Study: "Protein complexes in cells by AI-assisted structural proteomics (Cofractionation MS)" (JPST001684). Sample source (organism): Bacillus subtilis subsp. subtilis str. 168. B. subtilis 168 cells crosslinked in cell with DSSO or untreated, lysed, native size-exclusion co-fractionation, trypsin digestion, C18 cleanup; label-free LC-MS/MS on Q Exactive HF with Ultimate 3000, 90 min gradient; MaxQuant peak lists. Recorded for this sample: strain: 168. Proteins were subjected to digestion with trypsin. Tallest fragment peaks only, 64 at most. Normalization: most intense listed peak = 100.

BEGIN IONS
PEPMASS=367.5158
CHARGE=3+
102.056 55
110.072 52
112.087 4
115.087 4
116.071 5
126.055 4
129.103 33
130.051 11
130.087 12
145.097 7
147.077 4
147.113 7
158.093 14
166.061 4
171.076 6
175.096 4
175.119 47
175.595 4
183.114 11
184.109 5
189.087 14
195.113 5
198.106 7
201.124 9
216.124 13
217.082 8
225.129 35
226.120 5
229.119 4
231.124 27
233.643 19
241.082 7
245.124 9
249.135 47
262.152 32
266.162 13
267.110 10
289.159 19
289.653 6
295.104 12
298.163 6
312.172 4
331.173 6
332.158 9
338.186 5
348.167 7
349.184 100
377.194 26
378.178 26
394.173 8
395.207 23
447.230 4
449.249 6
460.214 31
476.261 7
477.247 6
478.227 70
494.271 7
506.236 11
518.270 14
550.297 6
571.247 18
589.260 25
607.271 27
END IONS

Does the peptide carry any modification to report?
Negative.

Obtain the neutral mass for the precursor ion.
1099.526 Da, obtained as 3 × (m/z − 1.00728).

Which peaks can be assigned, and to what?
349.184 (y3+), 478.227 (y4+), 102.056 (E immonium), 110.072 (H immonium), 175.119 (y1+), 249.135 (b2-NH3+), 262.152 (y2+), 460.214 (y4-H2O+), 607.271 (y5+), 378.178 (b3-NH3+), 377.194 (b3-H2O+), 589.260 (y5-H2O+), 395.207 (b3+), 158.093 (y1-NH3+), 189.087 (internal ES-CO), 266.162 (b2+), 267.110 (internal HE), 245.124 (y2-NH3+), 332.158 (y3-NH3+), 201.124 (internal EV-CO), 217.082 (internal ES), 476.261 (b4-H2O+), 198.106 (b3++), 494.271 (b4+), 477.247 (b4-NH3+), 331.173 (y3-H2O+), 112.087 (R-NH3 immonium), 175.096 (y3++), 229.119 (internal EV)

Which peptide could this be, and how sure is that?
KHEVEESSR (near certain, 99%)